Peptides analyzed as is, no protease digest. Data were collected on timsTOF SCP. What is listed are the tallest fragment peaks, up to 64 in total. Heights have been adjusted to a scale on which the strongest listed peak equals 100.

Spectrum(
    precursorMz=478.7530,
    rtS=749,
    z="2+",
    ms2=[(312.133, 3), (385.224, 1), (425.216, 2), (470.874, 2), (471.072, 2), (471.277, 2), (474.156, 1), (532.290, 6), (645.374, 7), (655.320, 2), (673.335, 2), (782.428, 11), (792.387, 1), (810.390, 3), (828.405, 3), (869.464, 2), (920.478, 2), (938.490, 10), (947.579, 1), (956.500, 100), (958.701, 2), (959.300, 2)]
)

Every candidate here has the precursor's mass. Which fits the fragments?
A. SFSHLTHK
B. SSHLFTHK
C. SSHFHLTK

Candidate B, SSHLFTHK. The matched b and y ions number 4 for A, 9 for B and 5 for C.

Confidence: 0.99
Fragment annotation: 956.500 is precursor+; 782.428 is y6+; 645.374 is y5+; 532.290 is y4+; 810.390 is b7+; 312.133 is b3+; 425.216 is b4+; 673.335 is b6+; 869.464 is y7+; 655.320 is b6-H2O+; 385.224 is y3+; 792.387 is b7-H2O+